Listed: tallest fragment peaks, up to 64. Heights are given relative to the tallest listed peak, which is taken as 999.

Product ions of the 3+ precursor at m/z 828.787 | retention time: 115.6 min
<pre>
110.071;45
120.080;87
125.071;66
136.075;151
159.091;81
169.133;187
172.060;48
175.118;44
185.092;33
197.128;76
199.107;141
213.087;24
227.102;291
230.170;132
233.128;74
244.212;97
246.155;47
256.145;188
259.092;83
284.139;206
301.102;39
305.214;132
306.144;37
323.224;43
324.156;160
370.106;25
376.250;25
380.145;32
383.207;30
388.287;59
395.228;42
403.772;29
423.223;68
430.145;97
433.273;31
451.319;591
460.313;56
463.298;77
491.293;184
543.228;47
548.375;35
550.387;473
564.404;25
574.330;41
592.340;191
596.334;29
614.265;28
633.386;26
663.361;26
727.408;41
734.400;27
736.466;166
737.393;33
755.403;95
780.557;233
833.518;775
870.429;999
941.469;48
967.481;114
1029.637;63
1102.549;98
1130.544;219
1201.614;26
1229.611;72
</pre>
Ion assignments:
451.32 y1 +K(tmtpro)
550.39 y2 +V
736.47 y3 +W
833.52 y4 +P
1029.64 y6 +PV
491.29 b1 +(tmtpro)-W
592.34 b2 +T
755.40 b3 +Y
870.43 b4 +D
967.48 b5 +P
1130.54 b6 +Y
1229.61 b7 +V
574.33 b2-18
737.39 b3-18
463.30 a1
727.41 a3
1102.55 a6
1201.61 a7
169.13 internal VP-28
185.09 internal DP-28
197.13 internal VP
199.11 internal PE-28
213.09 internal DP
227.10 internal PE
256.15 internal PW-28
284.14 internal PW
306.14 internal PEP-18
324.16 internal PEP
380.15 internal TYD
383.21 internal VPW
423.22 internal VPEP
136.08 imm Y
159.09 imm W
305.21 whole tag
Suggested sequence: (tmtpro)-WTYDPYVPEPVPWVK(tmtpro)
Confidence: 0.99
Modifications: a TMTpro tag on the N-terminus and a TMTpro tag on K15; Molecular formula: C110[13C]14H176N20[15N]4O29; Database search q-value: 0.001; Neutral mass: 2483.339 Da

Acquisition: Biological source: Mus musculus. Recorded for this sample: material: chondrocytes; extract: total protein (unenriched); fraction: 12. Proteins were digested with trypsin. The mass spectrometer was Orbitrap Fusion Lumos.